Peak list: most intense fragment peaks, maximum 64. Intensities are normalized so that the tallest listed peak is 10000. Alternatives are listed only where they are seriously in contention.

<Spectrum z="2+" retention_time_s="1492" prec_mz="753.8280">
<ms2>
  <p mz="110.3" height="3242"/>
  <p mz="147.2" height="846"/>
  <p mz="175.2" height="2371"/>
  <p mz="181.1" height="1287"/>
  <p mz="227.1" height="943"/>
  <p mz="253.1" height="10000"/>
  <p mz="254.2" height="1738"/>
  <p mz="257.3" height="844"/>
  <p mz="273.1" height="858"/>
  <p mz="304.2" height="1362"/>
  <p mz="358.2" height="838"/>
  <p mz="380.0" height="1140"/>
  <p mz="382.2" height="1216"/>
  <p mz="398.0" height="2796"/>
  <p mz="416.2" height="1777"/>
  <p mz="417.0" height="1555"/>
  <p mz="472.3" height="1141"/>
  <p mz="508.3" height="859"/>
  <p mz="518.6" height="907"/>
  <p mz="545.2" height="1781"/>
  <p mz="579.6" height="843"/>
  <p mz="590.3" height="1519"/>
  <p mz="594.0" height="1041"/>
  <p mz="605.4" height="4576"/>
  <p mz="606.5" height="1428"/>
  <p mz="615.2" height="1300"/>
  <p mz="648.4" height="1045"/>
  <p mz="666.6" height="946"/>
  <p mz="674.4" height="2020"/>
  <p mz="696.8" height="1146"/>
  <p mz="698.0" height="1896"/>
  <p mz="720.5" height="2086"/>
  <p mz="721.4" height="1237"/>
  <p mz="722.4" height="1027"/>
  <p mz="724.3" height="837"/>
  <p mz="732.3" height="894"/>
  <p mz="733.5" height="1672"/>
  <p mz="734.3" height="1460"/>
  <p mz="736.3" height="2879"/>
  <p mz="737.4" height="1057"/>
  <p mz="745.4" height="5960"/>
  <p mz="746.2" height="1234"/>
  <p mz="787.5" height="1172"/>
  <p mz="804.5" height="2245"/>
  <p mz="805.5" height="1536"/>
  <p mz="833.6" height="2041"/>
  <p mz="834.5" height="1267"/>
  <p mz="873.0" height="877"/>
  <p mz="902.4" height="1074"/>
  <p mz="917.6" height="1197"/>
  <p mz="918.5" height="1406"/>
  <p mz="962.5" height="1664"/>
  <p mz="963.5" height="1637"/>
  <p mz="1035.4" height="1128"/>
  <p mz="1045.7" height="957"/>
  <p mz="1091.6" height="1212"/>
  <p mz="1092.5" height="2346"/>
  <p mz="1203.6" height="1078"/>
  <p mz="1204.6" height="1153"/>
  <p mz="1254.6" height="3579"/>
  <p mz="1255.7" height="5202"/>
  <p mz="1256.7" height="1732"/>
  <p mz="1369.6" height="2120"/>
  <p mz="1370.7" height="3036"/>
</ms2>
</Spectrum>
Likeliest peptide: HDYEEIDSSAANR
Certainty: 99%
Also possible: none
Theoretical neutral mass: 1505.6383 Da | Intensity explained: 35% | Protein match: phosphoglucomutase (alpha-D-glucose-1,6-bisphosphate-dependent) (Mchl_3113, B7KS66) | Location: 415-427 | Species: Methylorubrum extorquens
Peak annotations: 175.2 (y(1)), 605.4 (y(6)), 720.5 (y(7)), 833.6 (y(8)), 962.5 (y(9)), 1091.6 (y(10)), 1254.6 (y(11)), 1369.6 (y(12)), 253.1 (b(2)), 416.2 (b(3)), 545.2 (b(4)), 674.4 (b(5)), 902.4 (b(7)), 606.5 (y(6) isotope), 721.4 (y(7) isotope), 834.5 (y(8) isotope)

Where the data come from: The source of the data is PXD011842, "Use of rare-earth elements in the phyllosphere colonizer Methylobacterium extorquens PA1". Material from Methylorubrum extorquens PA1 was analysed. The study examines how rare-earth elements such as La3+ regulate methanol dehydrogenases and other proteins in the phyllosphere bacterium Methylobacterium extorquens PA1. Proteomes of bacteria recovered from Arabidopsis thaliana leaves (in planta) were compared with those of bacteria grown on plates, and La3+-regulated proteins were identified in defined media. Recorded for this sample: strain: PA1; material: bacterial cells. Digest: trypsin. Spectra were recorded on Orbitrap Fusion using HCD fragmentation. MS2 resolution: low (0.5 m/z tolerance).